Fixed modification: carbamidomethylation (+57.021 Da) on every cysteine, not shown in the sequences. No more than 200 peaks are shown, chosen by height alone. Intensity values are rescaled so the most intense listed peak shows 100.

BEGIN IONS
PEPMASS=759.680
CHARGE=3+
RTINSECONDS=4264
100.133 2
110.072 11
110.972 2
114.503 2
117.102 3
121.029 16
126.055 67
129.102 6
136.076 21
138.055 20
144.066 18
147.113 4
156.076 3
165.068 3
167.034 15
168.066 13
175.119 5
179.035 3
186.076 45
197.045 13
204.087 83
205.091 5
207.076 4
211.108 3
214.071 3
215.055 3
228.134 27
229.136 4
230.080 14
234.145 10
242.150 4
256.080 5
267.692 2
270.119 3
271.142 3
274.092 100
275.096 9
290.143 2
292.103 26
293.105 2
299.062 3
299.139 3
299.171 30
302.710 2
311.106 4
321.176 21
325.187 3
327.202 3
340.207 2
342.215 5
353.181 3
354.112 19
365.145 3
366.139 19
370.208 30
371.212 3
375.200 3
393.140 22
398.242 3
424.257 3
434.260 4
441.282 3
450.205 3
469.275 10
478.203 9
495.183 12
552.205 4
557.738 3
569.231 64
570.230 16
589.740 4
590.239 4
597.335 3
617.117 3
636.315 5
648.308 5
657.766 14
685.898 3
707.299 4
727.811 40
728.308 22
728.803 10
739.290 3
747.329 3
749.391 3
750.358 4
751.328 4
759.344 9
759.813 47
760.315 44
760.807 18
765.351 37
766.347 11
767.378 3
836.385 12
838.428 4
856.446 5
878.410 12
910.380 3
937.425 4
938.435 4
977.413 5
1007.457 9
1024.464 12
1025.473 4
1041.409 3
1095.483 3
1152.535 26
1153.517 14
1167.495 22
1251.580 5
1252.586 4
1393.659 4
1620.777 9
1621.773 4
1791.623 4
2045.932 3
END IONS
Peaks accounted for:
110.072  immonium H
138.055  HexNAc fragment
144.066  HexNAc fragment
156.076  y1
168.066  HexNAc-2H2O
186.076  HexNAc-H2O
204.087  HexNAc
205.091  HexNAc isotope
211.108  b2-NH3
228.134  b2
229.136  b2 isotope
242.150  int AAV
270.119  y2
271.142  int QAA
274.092  NeuAc-H2O
275.096  NeuAc-H2O isotope
292.103  NeuAc
293.105  NeuAc isotope
299.171  b3
342.215  a4
353.181  b4-NH3
366.139  HexHexNAc
370.208  b4
371.212  b4 isotope
441.282  a5
469.275  b5
552.205  y5-NH3
569.231  y5
570.230  y5 isotope
597.335  b7
765.351  y7
836.385  y8
856.446  b10
937.425  y9
938.435  y9 isotope
1024.464  y10
1025.473  y10 isotope
1152.535  y12
1251.580  y13
1252.586  y13 isotope
1393.659  y15
1620.777  Y0
1621.773  Y0 isotope
Peptide: VQAAVGASTAPVPSDNH with O-linked sugar of composition HexNAc1Hex1NeuAc1 (+656.228 Da); the site is not settled
Match probability: 0.90
Measured neutral mass: 2276.018 Da

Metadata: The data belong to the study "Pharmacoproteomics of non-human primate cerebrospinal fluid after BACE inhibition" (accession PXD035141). Taxon: Macaca mulatta. Recorded for this sample: material: cerebrospinal fluid. Proteolysis: trypsin. Precursors were fragmented using HCD; instrument: Q Exactive.